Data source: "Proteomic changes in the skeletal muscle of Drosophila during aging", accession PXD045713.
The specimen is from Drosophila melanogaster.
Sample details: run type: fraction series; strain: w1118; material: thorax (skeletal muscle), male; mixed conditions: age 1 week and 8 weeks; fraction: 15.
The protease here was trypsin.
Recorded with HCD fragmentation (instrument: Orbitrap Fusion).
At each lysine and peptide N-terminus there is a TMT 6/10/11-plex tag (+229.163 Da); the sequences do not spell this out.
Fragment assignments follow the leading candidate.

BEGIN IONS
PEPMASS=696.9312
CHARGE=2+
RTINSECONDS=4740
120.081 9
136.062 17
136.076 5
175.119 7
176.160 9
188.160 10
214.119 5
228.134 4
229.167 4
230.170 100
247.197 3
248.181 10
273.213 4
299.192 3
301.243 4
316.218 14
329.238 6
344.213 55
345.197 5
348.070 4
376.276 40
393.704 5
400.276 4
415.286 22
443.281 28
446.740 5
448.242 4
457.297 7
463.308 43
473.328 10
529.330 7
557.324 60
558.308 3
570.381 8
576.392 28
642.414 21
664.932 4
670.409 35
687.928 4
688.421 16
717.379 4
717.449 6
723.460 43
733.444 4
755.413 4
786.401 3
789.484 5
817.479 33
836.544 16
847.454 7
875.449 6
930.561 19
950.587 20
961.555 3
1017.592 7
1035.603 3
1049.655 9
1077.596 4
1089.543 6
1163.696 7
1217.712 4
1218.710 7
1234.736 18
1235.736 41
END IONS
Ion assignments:
| m/z | ion |
|---|---|
| 376.276 | y1 +K |
| 463.308 | y2 +S |
| 576.392 | y3 +L |
| 723.460 | y4 +F |
| 836.544 | y5 +I |
| 950.587 | y6 +N |
| 1049.655 | y7 +V |
| 344.213 | b1 +N |
| 443.281 | b2 +V |
| 557.324 | b3 +N |
| 670.409 | b4 +I |
| 817.479 | b5 +F |
| 930.561 | b6 +L |
| 1017.592 | b7 +S |
| 316.218 | a1 |
| 415.286 | a2 |
| 529.330 | a3 |
| 642.414 | a4 |
| 789.484 | a5 |
| 687.928 | precursor-18^2 |
| 688.421 | precursor-17^2 |
| 214.119 | int VN |
| 228.134 | int NI |
| 120.081 | F immonium |
| 230.170 | intact tag |
Top candidate: NVNIFLSK (0.90)
Elemental formula: C59[13C]8H111N13[15N]2O16
Calculated mass: 1391.8542 Da
Mass error: -4.6 ppm
Matched intensity: 71%
Source protein: Orcokinin, isoform B (Orcokinin, A0A0B4LHE6)
Protein's organism: Drosophila melanogaster
Order taken from the database: none